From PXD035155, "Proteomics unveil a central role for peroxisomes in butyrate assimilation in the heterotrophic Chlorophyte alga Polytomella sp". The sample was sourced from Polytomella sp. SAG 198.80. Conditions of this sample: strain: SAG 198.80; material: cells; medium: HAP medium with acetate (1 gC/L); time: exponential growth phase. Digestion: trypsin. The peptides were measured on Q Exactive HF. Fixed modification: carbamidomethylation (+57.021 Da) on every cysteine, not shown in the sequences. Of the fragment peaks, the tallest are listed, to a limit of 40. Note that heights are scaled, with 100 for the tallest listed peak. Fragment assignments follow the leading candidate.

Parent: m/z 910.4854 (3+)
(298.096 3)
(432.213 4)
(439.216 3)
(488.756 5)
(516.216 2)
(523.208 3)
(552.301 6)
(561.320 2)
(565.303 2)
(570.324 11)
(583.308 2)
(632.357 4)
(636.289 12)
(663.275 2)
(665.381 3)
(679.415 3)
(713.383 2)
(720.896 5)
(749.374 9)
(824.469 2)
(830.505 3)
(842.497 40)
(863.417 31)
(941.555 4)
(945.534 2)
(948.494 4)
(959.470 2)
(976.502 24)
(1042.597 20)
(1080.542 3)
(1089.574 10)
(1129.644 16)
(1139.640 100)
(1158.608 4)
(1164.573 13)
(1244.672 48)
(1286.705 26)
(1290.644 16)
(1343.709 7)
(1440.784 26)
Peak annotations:
- 561.320: y5
- 632.357: y6
- 842.497: y8
- 941.555: y9
- 1042.597: y10
- 1129.644: y11
- 1139.640: y22(2+)
- 298.096: b2
- 523.208: b5
- 636.289: b6
- 749.374: b7
- 863.417: b8
- 432.213: b8(2+)
- 976.502: b9
- 488.756: b9(2+)
- 1089.574: b10
- 1290.644: b12
- 959.470: b9-NH3
- 1158.608: b11-H2O
- 583.308: internal-PIAAET
Candidate sequences: {"HCPGAILNIISNPVNSTVPIAAETLK": "99%"}
Molecular formula: C120H201N33O37S
Monoisotopic mass: 2728.4582 Da
Error: -8.7 ppm
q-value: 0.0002
Measured neutral mass: 2728.434 Da
Order not shown by the fragments: H1-C2, P3-G4, S11-N12, P13-N15, P19-I20, A22-K26